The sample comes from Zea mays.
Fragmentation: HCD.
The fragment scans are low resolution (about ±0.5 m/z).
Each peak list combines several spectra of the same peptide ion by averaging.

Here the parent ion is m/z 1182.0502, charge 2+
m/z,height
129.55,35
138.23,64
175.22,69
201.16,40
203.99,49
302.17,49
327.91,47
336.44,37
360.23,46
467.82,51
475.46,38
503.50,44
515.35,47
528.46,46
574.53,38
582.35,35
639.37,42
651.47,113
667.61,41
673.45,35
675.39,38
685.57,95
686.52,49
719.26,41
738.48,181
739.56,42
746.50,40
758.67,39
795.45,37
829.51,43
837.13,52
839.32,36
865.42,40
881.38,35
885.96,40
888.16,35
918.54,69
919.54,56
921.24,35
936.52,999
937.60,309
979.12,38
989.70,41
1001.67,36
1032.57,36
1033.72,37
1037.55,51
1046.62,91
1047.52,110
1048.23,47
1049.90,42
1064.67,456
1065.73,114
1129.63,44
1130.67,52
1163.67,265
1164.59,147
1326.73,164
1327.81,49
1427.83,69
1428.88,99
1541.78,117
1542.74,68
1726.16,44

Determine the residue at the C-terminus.
It is arginine (R).

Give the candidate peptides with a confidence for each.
{"SITSNATM(+15.99)NTYVQPTSGSFANR": "confident, 99%"}

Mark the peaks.
* 175.22 = y1
* 201.16 = b2
* 302.17 = b3
* 360.23 = y3
* 475.46 = a5
* 582.35 = y11(2+)
* 651.47 = y6
* 675.39 = b7
* 738.48 = y7
* 739.56 = y7 iso1
* 936.52 = y9 or b9
* 1037.55 = b10
* 1046.62 = y10-H2O
* 1047.52 = y10-NH3
* 1064.67 = y10
* 1065.73 = y10 iso1
* 1129.63 = y21-H2O(2+)
* 1163.67 = y11
* 1164.59 = y11 iso1
* 1326.73 = y12
* 1327.81 = y12 iso1
* 1541.78 = y14
* 1542.74 = y14 iso1

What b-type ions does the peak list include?
b2, b3, b7 and b10.

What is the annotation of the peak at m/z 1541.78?
That peak, m/z 1541.78, is y14: the last 14 residues (NTYVQPTSGSFANR), charge 1+.

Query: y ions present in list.
y1, y3, y6, y7, y10, y11, y12 and y14.